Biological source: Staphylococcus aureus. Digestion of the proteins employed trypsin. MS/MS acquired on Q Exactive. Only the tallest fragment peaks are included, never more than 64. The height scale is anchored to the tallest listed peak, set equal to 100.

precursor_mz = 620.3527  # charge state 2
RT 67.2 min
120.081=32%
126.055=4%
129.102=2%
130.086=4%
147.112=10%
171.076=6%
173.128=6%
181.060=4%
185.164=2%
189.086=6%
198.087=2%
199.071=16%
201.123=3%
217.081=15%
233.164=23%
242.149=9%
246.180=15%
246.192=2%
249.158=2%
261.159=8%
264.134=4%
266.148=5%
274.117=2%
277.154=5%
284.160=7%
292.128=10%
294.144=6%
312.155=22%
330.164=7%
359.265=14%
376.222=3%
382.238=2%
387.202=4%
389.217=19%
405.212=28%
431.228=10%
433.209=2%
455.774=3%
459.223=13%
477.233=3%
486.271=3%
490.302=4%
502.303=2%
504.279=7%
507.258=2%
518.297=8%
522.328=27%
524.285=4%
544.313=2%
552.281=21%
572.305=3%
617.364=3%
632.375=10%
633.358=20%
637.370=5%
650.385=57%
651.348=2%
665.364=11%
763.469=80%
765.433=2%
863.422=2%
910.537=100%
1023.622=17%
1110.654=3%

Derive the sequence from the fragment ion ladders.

The precursor appears at m/z 620.3527 with charge 2+; its neutral mass is 1238.691 Da.

Series: y; read from: C-terminus; start: water plus a proton (19.018):
y1 147.112: +128.094 = K
y2 246.180: +99.068 = V
y3 359.265: +113.085 = L/I
y4 522.328: +163.063 = Y
y5 650.385: +128.057 = Q
y6 763.469: +113.084 = L/I
y7 910.537: +147.068 = F
y8 1023.622: +113.085 = L/I
y9 1110.654: +87.032 = S
Taking the last y ion from MH+ leaves 129.04 = E

Beginning at a proton (1.007), read the b ions from the N-terminus:
b2 217.081: +216.074 = a gap that may be C + L/I, or D + T, or E + S (this step gives no order)
b3 330.164: +113.083 = L/I
b4 477.233: +147.069 = F

The peptide comes out as ESIFIQYIVK, calculated mass 1238.691 Da. The steps do not tell L from I, so the letters chosen there are not shown by the ladders.

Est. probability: 0.99
Peak assignments: 147.112 y1, 246.180 y2, 359.265 y3, 522.328 y4, 650.385 y5, 763.469 y6, 382.238 y6²⁺, 910.537 y7, 455.774 y7²⁺, 1023.622 y8, 1110.654 y9, 217.081 b2, 330.164 b3, 477.233 b4, 129.102 y1-H2O, 130.086 y1-NH3, 633.358 y5-NH3, 199.071 b2-H2O, 312.155 b3-H2O, 459.223 b4-H2O, 572.305 b5-H2O, 863.422 b7-H2O, 189.086 a2, 173.128 internal SI-CO, 201.123 internal SI, 233.164 internal IF-CO, 242.149 internal IQ, 249.158 internal YI-CO, 261.159 internal IF, 264.134 internal QY-CO, 277.154 internal YI, 292.128 internal QY, 376.222 internal YIV, 389.217 internal FIQ, 405.212 internal IQY, 502.303 internal IFIQ, 504.279 internal QYIV, 518.297 internal IQYI, 552.281 internal FIQY, 120.081 Imm-F